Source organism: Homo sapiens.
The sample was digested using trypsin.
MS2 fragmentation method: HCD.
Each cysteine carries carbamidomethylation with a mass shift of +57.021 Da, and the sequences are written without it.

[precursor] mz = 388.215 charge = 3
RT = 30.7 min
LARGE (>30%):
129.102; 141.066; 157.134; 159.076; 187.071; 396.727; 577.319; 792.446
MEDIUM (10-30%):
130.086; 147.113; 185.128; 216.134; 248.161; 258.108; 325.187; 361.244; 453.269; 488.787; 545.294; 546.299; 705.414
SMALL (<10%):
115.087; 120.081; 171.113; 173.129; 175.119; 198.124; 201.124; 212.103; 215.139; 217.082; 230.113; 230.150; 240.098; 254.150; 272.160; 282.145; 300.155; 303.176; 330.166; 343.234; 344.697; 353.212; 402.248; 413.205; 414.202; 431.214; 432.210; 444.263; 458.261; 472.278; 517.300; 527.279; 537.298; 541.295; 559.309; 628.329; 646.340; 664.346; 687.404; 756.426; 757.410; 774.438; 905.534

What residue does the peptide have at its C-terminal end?
The residue is lysine (K).

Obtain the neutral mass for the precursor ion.
It comes to 1161.623 Da, via (m/z − 1.00728) × 3.

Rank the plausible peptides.
#1 ADAISKSELTK | 99%

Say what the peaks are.
y1-H2O = 129.102, y1-NH3 = 130.086, y1 = 147.113, internal AI-CO = 157.134, a2 = 159.076, internal IS-CO = 173.129, internal AI = 185.128, b2 = 187.071, internal SK-H2O = 198.124, internal IS = 201.124, internal LT = 215.139, internal SK = 216.134, internal SE = 217.082, a3 = 230.113, y2-H2O = 230.150, b3-H2O = 240.098, y2 = 248.161, internal AIS-H2O = 254.150, b3 = 258.108, internal AIS = 272.160, internal DAI = 300.155, internal SEL = 330.166, y3-H2O = 343.234, y6-NH3 2+ = 344.697, y6 2+ = 353.212, y3 = 361.244, y7 2+ = 396.727, internal SELT = 431.214, internal SKSE = 432.210, y8-H2O 2+ = 444.263, y8 2+ = 453.269, internal KSEL = 458.261, y4-H2O = 472.278, y9 2+ = 488.787, y10-H2O 2+ = 537.298, y10 2+ = 546.299, y5-H2O = 559.309, y5 = 577.319, y6-H2O = 687.404, y6 = 705.414, y7-H2O = 774.438, y7 = 792.446, y8 = 905.534

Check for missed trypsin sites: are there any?
1 (after K6).